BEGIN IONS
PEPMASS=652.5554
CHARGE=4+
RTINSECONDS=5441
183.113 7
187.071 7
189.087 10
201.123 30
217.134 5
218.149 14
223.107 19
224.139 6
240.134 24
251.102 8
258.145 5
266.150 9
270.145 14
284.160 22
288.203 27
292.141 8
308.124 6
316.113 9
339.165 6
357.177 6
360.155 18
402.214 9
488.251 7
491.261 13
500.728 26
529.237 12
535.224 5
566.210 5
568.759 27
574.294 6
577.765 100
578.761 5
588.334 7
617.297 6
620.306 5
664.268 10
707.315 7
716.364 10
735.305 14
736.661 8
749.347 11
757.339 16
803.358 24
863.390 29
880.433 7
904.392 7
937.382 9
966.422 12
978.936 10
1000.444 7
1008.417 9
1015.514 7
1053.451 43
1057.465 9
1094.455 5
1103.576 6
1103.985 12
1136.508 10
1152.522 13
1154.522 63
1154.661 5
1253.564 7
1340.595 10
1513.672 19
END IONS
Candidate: LSTVSYGEEKPFDPGHNEEAW(ox)AK
Match probability: 75%
Close rivals: nothing close
Fragment annotation:
ion	m/z
y_2	218.149
y_4	491.261
y_5	620.306
y_6	749.347
y_7	863.390
y_8	1000.444
y_8^2+	500.728
y_9	1057.465
y_9^2+	529.237
y_10	1154.522
y_10^2+	577.765
y_13	1513.672
y_13^2+	757.339
y_17^2+	978.936
y_18^3+	707.315
y_19^2+	1103.985
b_2	201.123
y_3-H2O	402.214
y_10-H2O	1136.508
y_10-H2O^2+	568.759
b_2-H2O	183.113
b_3-H2O	284.160
internal GE	187.071
internal ST	189.087
internal SY-CO	223.107
internal EK-H2O	240.134
internal SY	251.102
internal EK	258.145
internal PGH	292.141
internal SYG	308.124
internal GEE	316.113
internal PFD	360.155
internal KPFD	488.251
internal PGHNE	535.224
internal PGHNEE	664.268

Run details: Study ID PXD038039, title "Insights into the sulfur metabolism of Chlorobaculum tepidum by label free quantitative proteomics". In terms of species, the sample is from Chlorobaculum tepidum TLS. Conditions of this sample: material: whole cell lysate; time: 40 hours post incubation. Enzyme used for proteolysis: trypsin. Fragmentation method: HCD.